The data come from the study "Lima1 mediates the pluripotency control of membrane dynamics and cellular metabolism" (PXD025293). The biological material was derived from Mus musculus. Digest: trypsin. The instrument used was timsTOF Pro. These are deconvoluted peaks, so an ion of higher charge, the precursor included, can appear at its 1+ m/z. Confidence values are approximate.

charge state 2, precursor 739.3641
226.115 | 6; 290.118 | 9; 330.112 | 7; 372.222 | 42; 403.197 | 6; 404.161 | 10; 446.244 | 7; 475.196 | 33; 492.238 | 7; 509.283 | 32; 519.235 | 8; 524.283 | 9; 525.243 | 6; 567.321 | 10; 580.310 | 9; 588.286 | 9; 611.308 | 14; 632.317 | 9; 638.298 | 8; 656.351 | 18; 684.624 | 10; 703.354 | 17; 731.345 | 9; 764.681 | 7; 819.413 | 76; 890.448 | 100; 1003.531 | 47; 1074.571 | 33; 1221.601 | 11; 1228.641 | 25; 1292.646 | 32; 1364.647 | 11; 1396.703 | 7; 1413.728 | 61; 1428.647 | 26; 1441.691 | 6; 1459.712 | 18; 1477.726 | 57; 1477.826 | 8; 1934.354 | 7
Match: GQAM(ox)AIAYFHPQK (0.99)
Calculated mass: 1476.7184 Da
Share of listed intensity explained: 69%
Bonds covered: 9 of 12
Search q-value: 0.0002
Protein match: tRNA (uracil-5-)-methyltransferase homolog A (Trmt2a, Q8BNV1)
Location: 314-326
Neutral mass: 1476.714 Da
Matched peaks:
372.22,y3
509.28,y4
656.35,y5
819.41,y6
890.45,y7
1003.53,y8
1074.57,y9
1221.60,y10
611.31,y10²⁺
1292.65,y11
404.16,b4
475.20,b5
588.29,b6
1228.64,y11-CH4SO
524.28,b6-CH4SO
1477.73,parent
290.12,AM(ox)A internal
403.20,AM(ox)AI internal
519.24,AYFH internal